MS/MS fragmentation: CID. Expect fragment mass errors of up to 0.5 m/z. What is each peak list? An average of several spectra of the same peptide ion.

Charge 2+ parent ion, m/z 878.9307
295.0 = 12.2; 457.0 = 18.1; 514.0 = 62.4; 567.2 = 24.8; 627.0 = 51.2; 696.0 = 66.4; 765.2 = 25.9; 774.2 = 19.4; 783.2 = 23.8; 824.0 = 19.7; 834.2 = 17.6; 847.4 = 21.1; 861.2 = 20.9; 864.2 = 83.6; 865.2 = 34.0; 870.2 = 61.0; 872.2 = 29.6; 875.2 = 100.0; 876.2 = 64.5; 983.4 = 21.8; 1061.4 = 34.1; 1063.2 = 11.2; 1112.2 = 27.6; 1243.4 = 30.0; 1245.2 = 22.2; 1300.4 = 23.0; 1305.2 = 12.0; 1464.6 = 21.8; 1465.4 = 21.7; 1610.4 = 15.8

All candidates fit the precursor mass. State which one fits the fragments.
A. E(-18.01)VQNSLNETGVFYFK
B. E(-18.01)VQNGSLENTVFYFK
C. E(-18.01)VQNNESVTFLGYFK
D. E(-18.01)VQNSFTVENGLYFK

Answer: C (E(-18.01)VQNNESVTFLGYFK). Matching the b and y ions to the spectrum gives 5 for A, 4 for B, 13 for C and 6 for D.

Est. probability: 99%
Peak labels:
457.0  y3
514.0  y4
567.2  b5
627.0  y5
696.0  b6
765.2  b7-18
774.2  y6
783.2  b7
864.2  b8-18
865.2  b8-18 M+1
870.2  precursor-18^2
875.2  y7
876.2  y7 M+1
983.4  b9
1061.4  y9
1112.2  b10-18
1243.4  b11
1300.4  b12
1610.4  b14